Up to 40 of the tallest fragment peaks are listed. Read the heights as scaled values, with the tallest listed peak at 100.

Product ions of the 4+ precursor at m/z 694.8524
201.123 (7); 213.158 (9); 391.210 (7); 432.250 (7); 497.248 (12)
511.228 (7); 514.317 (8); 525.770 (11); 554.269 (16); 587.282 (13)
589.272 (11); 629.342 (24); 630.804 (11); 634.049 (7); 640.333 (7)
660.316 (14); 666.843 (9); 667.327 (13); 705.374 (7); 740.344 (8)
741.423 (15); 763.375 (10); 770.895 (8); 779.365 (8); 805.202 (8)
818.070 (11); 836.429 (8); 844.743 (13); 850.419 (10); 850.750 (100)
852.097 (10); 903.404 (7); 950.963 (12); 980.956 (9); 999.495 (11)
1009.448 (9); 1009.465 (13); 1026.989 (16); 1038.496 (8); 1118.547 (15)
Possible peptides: {"VKPYVHGPPQDLSVHLWYAGPMER": "probable, 90%"}
Calculated monoisotopic mass: 2775.3955 Da
Precursor mass error: -5.4 ppm
Protein match: Proto-oncogene vav (VAV1, P15498)
Residues: 655-678
Species: Homo sapiens
Measured neutral mass: 2775.380 Da
Order not shown by the fragments: V1-K2, Y4-H6, G7-L16, W17-Y18, G20-R24
Assignments:
201.123 (7) [n/a]; 213.158 (9) [n/a]; 391.210 (7) [n/a]; 432.250 (7) [n/a]; 497.248 (12) [n/a]
511.228 (7) [n/a]; 514.317 (8) [n/a]; 525.770 (11) [n/a]; 554.269 (16) [n/a]; 587.282 (13) [n/a]
589.272 (11) [y(5)]; 629.342 (24) [n/a]; 630.804 (11) [n/a]; 634.049 (7) [n/a]; 640.333 (7) [n/a]
660.316 (14) [y(6)]; 666.843 (9) [n/a]; 667.327 (13) [n/a]; 705.374 (7) [n/a]; 740.344 (8) [n/a]
741.423 (15) [n/a]; 763.375 (10) [n/a]; 770.895 (8) [y(13)-H2O++]; 779.365 (8) [n/a]; 805.202 (8) [n/a]
818.070 (11) [y(21)+++]; 836.429 (8) [n/a]; 844.743 (13) [n/a]; 850.419 (10) [y(22)+++]; 850.750 (100) [n/a]
852.097 (10) [n/a]; 903.404 (7) [n/a]; 950.963 (12) [n/a]; 980.956 (9) [n/a]; 999.495 (11) [n/a]
1009.448 (9) [y(8)]; 1009.465 (13) [n/a]; 1026.989 (16) [y(18)++]; 1038.496 (8) [n/a]; 1118.547 (15) [n/a]

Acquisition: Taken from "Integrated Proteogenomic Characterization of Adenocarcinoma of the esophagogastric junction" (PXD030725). The sample under study is from Homo sapiens. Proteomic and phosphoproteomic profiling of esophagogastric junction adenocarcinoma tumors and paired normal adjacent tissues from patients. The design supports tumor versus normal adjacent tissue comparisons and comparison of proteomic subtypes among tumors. Sample conditions: material: esophagogastric junction tissue. The enzyme used for digestion was trypsin. Acquisition instrument: autoflex.